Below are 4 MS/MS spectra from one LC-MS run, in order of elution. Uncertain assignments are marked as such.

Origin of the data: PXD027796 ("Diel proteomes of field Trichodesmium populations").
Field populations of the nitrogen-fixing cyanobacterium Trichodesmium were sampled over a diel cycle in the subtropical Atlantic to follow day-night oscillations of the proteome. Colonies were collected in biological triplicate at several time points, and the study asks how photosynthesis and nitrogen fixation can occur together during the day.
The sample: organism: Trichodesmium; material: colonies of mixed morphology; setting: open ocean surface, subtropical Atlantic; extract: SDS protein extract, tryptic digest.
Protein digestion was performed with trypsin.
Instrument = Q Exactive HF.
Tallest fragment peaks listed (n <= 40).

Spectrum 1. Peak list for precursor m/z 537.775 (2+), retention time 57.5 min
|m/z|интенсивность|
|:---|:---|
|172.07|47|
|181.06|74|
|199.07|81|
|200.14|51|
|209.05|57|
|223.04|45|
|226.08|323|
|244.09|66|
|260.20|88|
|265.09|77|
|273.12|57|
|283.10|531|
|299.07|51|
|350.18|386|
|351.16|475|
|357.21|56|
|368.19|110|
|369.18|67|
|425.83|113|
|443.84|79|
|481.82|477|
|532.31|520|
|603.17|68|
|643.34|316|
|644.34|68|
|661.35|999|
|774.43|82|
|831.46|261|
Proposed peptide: ENGIEGTNLK, probable
Interpreted peaks: {"y_2": 260.20, "y_5": 532.31, "y_6": 661.35, "y_7": 774.43, "y_8": 831.46, "b_2": 244.09, "y_3-NH3": 357.21, "y_6-H2O": 643.34, "b_2-H2O": 226.08, "b_3-H2O": 283.10, "a_3": 273.12, "NG internal": 172.07}

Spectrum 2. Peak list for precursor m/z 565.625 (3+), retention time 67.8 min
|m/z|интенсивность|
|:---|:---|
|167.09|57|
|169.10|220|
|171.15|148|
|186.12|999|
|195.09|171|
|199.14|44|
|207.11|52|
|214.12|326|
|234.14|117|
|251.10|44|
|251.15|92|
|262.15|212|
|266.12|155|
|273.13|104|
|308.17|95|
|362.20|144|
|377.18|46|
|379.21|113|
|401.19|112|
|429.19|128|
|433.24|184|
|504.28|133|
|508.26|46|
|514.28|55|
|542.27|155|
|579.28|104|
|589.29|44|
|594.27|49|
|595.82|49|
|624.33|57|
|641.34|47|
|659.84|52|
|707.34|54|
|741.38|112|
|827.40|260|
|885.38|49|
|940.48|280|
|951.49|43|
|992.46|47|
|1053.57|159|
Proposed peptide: no reliable match

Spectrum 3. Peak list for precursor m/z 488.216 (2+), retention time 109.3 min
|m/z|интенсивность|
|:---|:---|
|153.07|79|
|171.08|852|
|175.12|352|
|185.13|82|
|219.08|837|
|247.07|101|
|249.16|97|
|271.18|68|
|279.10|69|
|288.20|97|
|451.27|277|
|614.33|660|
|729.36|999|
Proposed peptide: DMDYYLR, probable
Interpreted peaks: {"y_1": 175.12, "y_2": 288.20, "y_3": 451.27, "y_4": 614.33, "y_5": 729.36, "b_2": 247.07, "y_2-NH3": 271.18, "a_2": 219.08, "DY internal": 279.10}

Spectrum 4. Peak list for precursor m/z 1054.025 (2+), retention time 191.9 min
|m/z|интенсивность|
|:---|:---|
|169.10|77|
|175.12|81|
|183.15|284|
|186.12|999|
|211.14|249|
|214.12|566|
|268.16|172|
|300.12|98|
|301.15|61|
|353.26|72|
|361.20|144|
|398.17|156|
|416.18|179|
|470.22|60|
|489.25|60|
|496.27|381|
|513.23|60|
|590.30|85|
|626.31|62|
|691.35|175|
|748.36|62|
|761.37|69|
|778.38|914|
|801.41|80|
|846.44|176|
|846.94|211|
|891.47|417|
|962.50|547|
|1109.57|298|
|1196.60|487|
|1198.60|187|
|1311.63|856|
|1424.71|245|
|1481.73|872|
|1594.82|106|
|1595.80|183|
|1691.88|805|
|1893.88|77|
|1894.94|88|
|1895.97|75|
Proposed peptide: no reliable match